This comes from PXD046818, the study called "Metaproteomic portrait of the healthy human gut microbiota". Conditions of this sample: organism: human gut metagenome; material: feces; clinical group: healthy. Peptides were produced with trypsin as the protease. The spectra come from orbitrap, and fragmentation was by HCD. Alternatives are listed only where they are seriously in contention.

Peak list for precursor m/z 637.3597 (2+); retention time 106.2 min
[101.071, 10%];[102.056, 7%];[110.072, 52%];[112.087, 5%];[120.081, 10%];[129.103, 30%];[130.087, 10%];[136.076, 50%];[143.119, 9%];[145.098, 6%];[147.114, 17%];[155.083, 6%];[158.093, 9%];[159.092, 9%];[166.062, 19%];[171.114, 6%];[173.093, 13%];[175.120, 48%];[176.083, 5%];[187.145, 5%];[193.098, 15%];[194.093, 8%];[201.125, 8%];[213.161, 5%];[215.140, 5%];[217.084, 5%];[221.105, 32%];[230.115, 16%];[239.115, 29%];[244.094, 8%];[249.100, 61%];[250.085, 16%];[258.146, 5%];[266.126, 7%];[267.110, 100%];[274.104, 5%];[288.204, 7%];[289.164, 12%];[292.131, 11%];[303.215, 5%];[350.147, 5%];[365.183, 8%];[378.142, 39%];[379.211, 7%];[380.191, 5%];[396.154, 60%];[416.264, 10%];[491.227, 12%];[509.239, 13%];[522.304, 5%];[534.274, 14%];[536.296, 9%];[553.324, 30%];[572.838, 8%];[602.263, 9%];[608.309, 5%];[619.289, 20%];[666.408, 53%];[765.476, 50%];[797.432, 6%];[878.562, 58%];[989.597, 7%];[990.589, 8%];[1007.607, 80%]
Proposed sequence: EHELVLHQLR
Chance of being right: 99%
Chemical formula: C56H92N18O16; Theoretical neutral mass: 1272.6939 Da; Precursor mass error: +8.6 ppm; Intensity explained: 65%; Backbone bonds with an ion: 9 of 9; Termini: one end was not made by the enzyme
Annotation:
[101.071, 10%] (Q immonium);[102.056, 7%] (a1);[110.072, 52%] (H immonium);[112.087, 5%] (R-NH3 immonium);[120.081, 10%] (none);[129.103, 30%] (none);[130.087, 10%] (none);[136.076, 50%] (none);[143.119, 9%] (none);[145.098, 6%] (none);[147.114, 17%] (none);[155.083, 6%] (none);[158.093, 9%] (y1-NH3);[159.092, 9%] (none);[166.062, 19%] (none);[171.114, 6%] (none);[173.093, 13%] (none);[175.120, 48%] (y1);[176.083, 5%] (none);[187.145, 5%] (none);[193.098, 15%] (none);[194.093, 8%] (none);[201.125, 8%] (none);[213.161, 5%] (int LV);[215.140, 5%] (none);[217.084, 5%] (none);[221.105, 32%] (none);[230.115, 16%] (none);[239.115, 29%] (a2);[244.094, 8%] (none);[249.100, 61%] (b2-H2O);[250.085, 16%] (none);[258.146, 5%] (none);[266.126, 7%] (int HQ);[267.110, 100%] (b2);[274.104, 5%] (none);[288.204, 7%] (y2);[289.164, 12%] (none);[292.131, 11%] (none);[303.215, 5%] (none);[350.147, 5%] (none);[365.183, 8%] (none);[378.142, 39%] (b3-H2O);[379.211, 7%] (int LHQ);[380.191, 5%] (none);[396.154, 60%] (b3);[416.264, 10%] (y3);[491.227, 12%] (b4-H2O);[509.239, 13%] (b4);[522.304, 5%] (none);[534.274, 14%] (none);[536.296, 9%] (y4-NH3);[553.324, 30%] (y4);[572.838, 8%] (y9²⁺);[602.263, 9%] (none);[608.309, 5%] (b5);[619.289, 20%] (none);[666.408, 53%] (y5);[765.476, 50%] (y6);[797.432, 6%] (none);[878.562, 58%] (y7);[989.597, 7%] (y8-H2O);[990.589, 8%] (none);[1007.607, 80%] (y8)